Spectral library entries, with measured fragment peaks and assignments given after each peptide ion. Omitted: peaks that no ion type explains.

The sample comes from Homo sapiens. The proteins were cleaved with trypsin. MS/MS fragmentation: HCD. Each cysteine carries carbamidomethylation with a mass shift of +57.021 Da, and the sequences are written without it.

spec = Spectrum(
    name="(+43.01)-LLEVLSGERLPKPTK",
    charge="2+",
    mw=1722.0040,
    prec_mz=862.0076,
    peaks=[
    (129.102, 100.0, "a(1)"),
    (345.214, 85.1, "y(3)"),
    (399.224, 84.3, "b(3)"),
    (157.097, 70.7, "b(1)"),
    (270.181, 66.4, "b(2)"),
    (1225.737, 44.9, "y(11)"),
    (1112.627, 44.2, "y(10)"),
    (147.112, 40.3, "y(1)"),
    (1025.598, 29.5, "y(9)"),
    (248.160, 19.1, "y(2)"),
    (130.086, 11.8, "y(1)-NH3"),
    (853.498, 11.6, "prec-NH3²⁺"),
    (498.294, 11.2, "b(4)"),
    (1378.797, 10.2, "b(12)"),
    (1361.782, 10.2, "b(12)-NH3"),
    (1324.787, 9.9, "y(12)"),
    (371.228, 6.3, "a(3)"),
    (839.542, 5.5, "y(7)"),
    (242.186, 5.4, "a(2)")
]
)
Certainty: 99%

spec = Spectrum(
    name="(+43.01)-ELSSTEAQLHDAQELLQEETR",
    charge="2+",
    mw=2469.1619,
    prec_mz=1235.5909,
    peaks=[
    (1227.083, 100.0, "prec-NH3²⁺"),
    (1468.705, 64.4, "y(12)"),
    (1331.648, 50.5, "y(11)"),
    (1216.619, 39.5, "y(10)"),
    (662.311, 34.2, "y(5)"),
    (775.394, 29.8, "y(6)"),
    (672.284, 28.3, "b(6)-H2O"),
    (276.167, 28.1, "y(2)"),
    (1581.793, 28.0, "y(13)"),
    (1149.564, 26.1, "y(20)²⁺"),
    (888.479, 24.1, "y(7)"),
    (1017.524, 23.7, "y(8)"),
    (534.253, 22.2, "y(4)"),
    (286.140, 20.3, "b(2)"),
    (373.172, 18.6, "b(3)"),
    (175.119, 18.5, "y(1)"),
    (890.946, 17.9, "y(15)²⁺"),
    (1145.583, 17.7, "y(9)"),
    (543.240, 17.6, "b(5)-H2O"),
    (405.210, 17.1, "y(3)"),
    (173.056, 16.8, "b(1)"),
    (1093.026, 13.9, "y(19)²⁺"),
    (1254.555, 13.9, "b(11)"),
    (1226.587, 13.2, "prec-H2O²⁺"),
    (442.191, 12.7, "b(4)-H2O"),
    (1139.540, 12.3, "b(10)"),
    (761.333, 12.1, "b(7)"),
    (1002.476, 11.0, "b(9)"),
    (734.854, 10.7, "y(12)²⁺"),
    (110.072, 10.5, "H immonium"),
    (1049.513, 10.5, "y(18)²⁺"),
    (1005.989, 9.9, "y(17)²⁺"),
    (1709.856, 9.7, "y(14)"),
    (1780.891, 9.0, "y(15)"),
    (955.465, 8.2, "y(16)²⁺"),
    (690.293, 8.0, "b(6)"),
    (355.161, 7.3, "b(3)-H2O"),
    (846.914, 7.1, "y(14)-NH3²⁺"),
    (1325.597, 6.2, "b(12)"),
    (791.404, 5.9, "y(13)²⁺"),
    (645.289, 5.2, "y(5)-NH3"),
    (855.423, 4.8, "y(14)²⁺"),
    (1453.671, 4.7, "b(13)"),
    (500.234, 4.5, "LQEE internal"),
    (1692.831, 4.2, "y(14)-NH3"),
    (1695.785, 4.1, "b(15)"),
    (644.302, 3.9, "y(5)-H2O"),
    (200.104, 3.7, "AQ internal"),
    (517.227, 3.7, "y(4)-NH3")
]
)
Certainty: 99%

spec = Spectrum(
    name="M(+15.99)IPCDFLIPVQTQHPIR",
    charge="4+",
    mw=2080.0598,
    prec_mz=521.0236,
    peaks=[
    (538.303, 100.0, "y(9)²⁺"),
    (879.478, 55.1, "y(7)"),
    (780.304, 37.9, "b(6)"),
    (751.419, 34.8, "y(6)"),
    (893.388, 31.5, "b(7)"),
    (385.255, 30.3, "y(3)"),
    (373.117, 29.0, "PCD internal"),
    (359.205, 22.3, "y(9)³⁺"),
    (431.731, 15.9, "y(7)-NH3²⁺"),
    (489.777, 15.3, "y(8)²⁺"),
    (978.548, 14.9, "y(8)"),
    (325.187, 12.8, "PVQ internal"),
    (197.128, 12.4, "b(2)-CH4SO"),
    (862.452, 11.0, "y(14)²⁺"),
    (233.132, 10.9, "a(2)"),
    (431.238, 10.7, "y(7)-H2O²⁺"),
    (440.243, 10.3, "y(7)²⁺"),
    (650.370, 9.1, "y(5)"),
    (594.845, 8.1, "y(10)²⁺"),
    (865.392, 7.8, "a(7)"),
    (1075.603, 7.4, "y(9)"),
    (716.305, 7.3, "b(6)-CH4SO"),
    (829.393, 6.9, "b(7)-CH4SO"),
    (691.349, 6.1, "PVQTQH internal"),
    (529.796, 5.7, "y(9)-H2O²⁺+i"),
    (258.090, 5.3, "PC internal"),
    (261.126, 4.8, "b(2)"),
    (529.299, 4.4, "y(9)-H2O²⁺"),
    (861.470, 4.3, "y(7)-H2O"),
    (554.294, 4.2, "PVQTQ internal"),
    (752.306, 3.9, "a(6)"),
    (746.356, 3.7, "PCDFLI internal"),
    (762.295, 2.8, "b(6)-H2O"),
    (368.230, 2.8, "y(3)-NH3"),
    (230.096, 2.7, "PC-CO internal"),
    (358.174, 1.6, "QTQ internal"),
    (288.203, 1.6, "y(2)"),
    (875.378, 1.5, "b(7)-H2O"),
    (396.898, 1.4, "y(10)³⁺"),
    (426.231, 1.4, "PVQT internal"),
    (261.159, 1.3, "FL internal"),
    (228.134, 1.1, "VQ internal"),
    (233.166, 1.1, "FL-CO internal"),
    (423.132, 1.0, "CDF internal")
]
)
Certainty: 99%

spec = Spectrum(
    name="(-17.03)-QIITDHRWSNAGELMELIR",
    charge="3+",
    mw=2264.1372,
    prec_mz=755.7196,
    peaks=[
    (856.437, 100.0, "y(14)²⁺"),
    (964.471, 62.1, "y(16)²⁺"),
    (661.370, 60.8, "y(5)"),
    (750.043, 54.8, "prec-NH3³⁺"),
    (617.800, 52.4, "b(10)²⁺"),
    (960.513, 51.5, "y(8)"),
    (774.450, 48.0, "y(6)"),
    (746.351, 40.4, "b(13)²⁺"),
    (530.330, 37.4, "y(4)"),
    (913.953, 35.3, "y(15)²⁺"),
    (175.119, 29.9, "y(1)"),
    (787.904, 29.8, "y(13)²⁺"),
    (653.320, 29.0, "b(11)²⁺"),
    (802.888, 27.2, "b(14)²⁺"),
    (749.714, 25.1, "prec-H2O³⁺"),
    (681.830, 22.2, "b(12)²⁺"),
    (1031.564, 21.4, "y(9)"),
    (401.286, 18.2, "y(3)"),
    (338.206, 17.5, "b(3)"),
    (903.492, 17.0, "y(7)"),
    (681.011, 16.0, "y(17)³⁺"),
    (197.128, 15.5, "a(2)"),
    (737.844, 13.2, "b(13)-NH3²⁺"),
    (439.254, 12.8, "b(4)"),
    (644.319, 12.5, "b(11)-H2O²⁺"),
    (932.935, 12.0, "b(16)²⁺"),
    (421.245, 11.4, "b(4)-H2O"),
    (253.093, 10.5, "DH internal"),
    (560.786, 10.2, "b(9)²⁺"),
    (424.223, 6.3, "b(7)²⁺"),
    (110.071, 6.2, "H immonium"),
    (310.212, 6.2, "a(3)"),
    (643.319, 6.2, "y(16)³⁺"),
    (847.436, 6.1, "b(7)"),
    (1145.589, 6.1, "y(10)"),
    (608.796, 5.9, "b(10)-H2O²⁺"),
    (187.143, 5.9, "IT-CO internal"),
    (1232.619, 5.8, "y(11)"),
    (159.091, 4.9, "W immonium"),
    (989.482, 4.9, "b(17)²⁺"),
    (868.403, 4.8, "b(15)²⁺"),
    (288.202, 4.7, "y(2)"),
    (942.493, 4.4, "y(8)-H2O"),
    (271.175, 4.4, "y(2)-NH3"),
    (1033.514, 4.4, "b(8)"),
    (215.139, 3.7, "IT internal"),
    (294.166, 3.0, "HR internal")
]
)
Certainty: 99%

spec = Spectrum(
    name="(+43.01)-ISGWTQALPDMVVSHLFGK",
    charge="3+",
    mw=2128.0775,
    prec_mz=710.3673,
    peaks=[
    (129.102, 100.0, "a(1)"),
    (1229.635, 66.8, "y(11)"),
    (301.151, 49.4, "b(3)"),
    (159.092, 39.0, "W immonium"),
    (157.097, 36.2, "b(1)"),
    (283.140, 25.9, "b(3)-H2O"),
    (230.113, 22.5, "TQ internal"),
    (615.321, 19.2, "y(11)²⁺"),
    (688.377, 17.8, "y(6)"),
    (787.448, 16.4, "y(7)"),
    (120.081, 11.4, "F immonium"),
    (351.202, 9.2, "y(3)"),
    (213.087, 9.2, "PD internal"),
    (331.140, 8.9, "SGW internal"),
    (1017.556, 8.8, "y(9)"),
    (1342.718, 8.7, "y(12)"),
    (204.134, 8.3, "y(2)"),
    (601.346, 7.5, "y(5)"),
    (886.511, 7.4, "y(8)"),
    (1413.757, 7.2, "y(13)"),
    (313.187, 7.1, "QAL internal"),
    (226.119, 7.0, "b(2)-H2O"),
    (147.113, 6.7, "y(1)"),
    (671.863, 6.3, "y(12)²⁺"),
    (200.103, 6.2, "QA internal"),
    (244.108, 5.9, "GW internal"),
    (464.287, 5.5, "y(4)"),
    (414.235, 5.4, "TQAL internal"),
    (432.186, 5.2, "SGWT internal"),
    (1132.591, 5.0, "y(10)"),
    (344.128, 5.0, "PDM internal"),
    (762.900, 4.8, "y(14)-NH3²⁺"),
    (1211.627, 4.8, "y(11)-H2O"),
    (157.133, 4.7, "AL-CO internal"),
    (487.227, 4.5, "b(4)"),
    (244.129, 4.3, "b(2)"),
    (216.113, 4.1, "GW-CO internal"),
    (459.236, 4.0, "a(4)"),
    (443.196, 3.7, "PDMV internal"),
    (104.053, 3.5, "M immonium"),
    (185.128, 3.3, "AL internal"),
    (130.086, 3.2, "y(1)-NH3"),
    (101.071, 3.2, "Q immonium"),
    (821.934, 3.2, "y(15)²⁺"),
    (212.103, 3.1, "TQ-H2O internal"),
    (110.072, 3.1, "H immonium"),
    (338.182, 3.1, "SHL internal"),
    (987.506, 2.8, "y(18)²⁺+i"),
    (707.382, 2.6, "y(13)²⁺"),
    (509.280, 2.4, "y(9)²⁺"),
    (762.404, 2.3, "y(14)-H2O²⁺"),
    (225.100, 2.2, "SH internal"),
    (986.999, 2.1, "y(18)²⁺"),
    (437.251, 2.0, "VSHL internal"),
    (211.144, 2.0, "LP internal"),
    (183.150, 2.0, "LP-CO internal")
]
)
Certainty: 99%